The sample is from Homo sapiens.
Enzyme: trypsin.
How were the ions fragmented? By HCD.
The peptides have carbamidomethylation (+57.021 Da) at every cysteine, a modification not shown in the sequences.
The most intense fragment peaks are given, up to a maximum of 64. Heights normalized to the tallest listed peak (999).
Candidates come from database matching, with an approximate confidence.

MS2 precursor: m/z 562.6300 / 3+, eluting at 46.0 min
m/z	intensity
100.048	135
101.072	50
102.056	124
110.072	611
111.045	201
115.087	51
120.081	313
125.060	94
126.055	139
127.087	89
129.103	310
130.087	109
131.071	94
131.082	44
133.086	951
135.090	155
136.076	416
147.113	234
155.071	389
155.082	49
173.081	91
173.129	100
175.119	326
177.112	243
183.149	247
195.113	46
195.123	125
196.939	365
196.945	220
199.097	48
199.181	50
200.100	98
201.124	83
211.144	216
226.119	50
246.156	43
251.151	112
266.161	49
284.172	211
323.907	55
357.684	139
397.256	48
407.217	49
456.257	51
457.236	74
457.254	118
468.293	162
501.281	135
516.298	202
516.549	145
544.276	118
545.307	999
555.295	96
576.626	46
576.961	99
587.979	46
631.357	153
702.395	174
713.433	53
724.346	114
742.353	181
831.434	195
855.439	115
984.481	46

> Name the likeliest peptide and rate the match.
ASM(ox)VHSLIEAYALHK
Assignment confidence: 0.99
Could also be: n/a

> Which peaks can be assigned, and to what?
102.06,immonium E
110.07,immonium H
129.10,y1-H2O
130.09,y1-NH3
131.08,a2
136.08,immonium Y
147.11,y1
266.16,y2-H2O
284.17,y2
397.26,y3
407.22,y7-H2O^2+
468.29,y4
631.36,y5
702.40,y6
724.35,b7-H2O
742.35,b7
831.43,y7
855.44,b8
984.48,b9

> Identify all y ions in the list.
y1, y2, y3, y4, y5, y6 and y7.